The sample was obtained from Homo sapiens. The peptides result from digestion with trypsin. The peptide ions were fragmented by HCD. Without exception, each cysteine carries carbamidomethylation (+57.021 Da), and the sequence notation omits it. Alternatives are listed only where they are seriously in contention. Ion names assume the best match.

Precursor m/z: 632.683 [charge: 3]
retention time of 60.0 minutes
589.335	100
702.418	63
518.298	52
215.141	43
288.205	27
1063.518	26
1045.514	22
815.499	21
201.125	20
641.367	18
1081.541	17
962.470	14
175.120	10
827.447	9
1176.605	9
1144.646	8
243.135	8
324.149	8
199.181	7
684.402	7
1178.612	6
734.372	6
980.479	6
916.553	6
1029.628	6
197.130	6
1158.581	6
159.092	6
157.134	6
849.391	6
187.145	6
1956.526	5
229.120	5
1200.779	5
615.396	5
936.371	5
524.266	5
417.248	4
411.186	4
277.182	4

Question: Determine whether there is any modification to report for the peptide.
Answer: Yes, namely deamidation on N7.

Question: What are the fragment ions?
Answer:
mz,ion
175.12,y1 +R
288.21,y2 +I
417.25,y3 +E
518.30,y4 +T
589.34,y5 +A
702.42,y6 +I
815.50,y7 +I
916.55,y8 +T
1029.63,y9 +I
641.37,y11^2 +HN[Deamidated]
827.45,y14^2 +SVW
243.14,b2 +EL
980.48,b8
1081.54,b9 +T
684.40,y6-18
734.37,b6-18
849.39,b7-18
962.47,b8-18
1063.52,b9-18
1176.61,b10-18
215.14,a2
201.13,int LS
229.12,int N[Deamidated]I
324.15,int WH
159.09,Imm-W

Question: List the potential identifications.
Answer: ELSVWHN[Deamidated]ITIIATEIR
Confidence: very strong

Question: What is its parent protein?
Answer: Cadherin-8 (CDH8, P55286), residues 457 to 472.

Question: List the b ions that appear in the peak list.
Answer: b2, b8 and b9.

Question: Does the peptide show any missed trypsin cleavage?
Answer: None.

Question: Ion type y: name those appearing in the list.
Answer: y1, y2, y3, y4, y5, y6, y7, y8, y9, y11 and y14.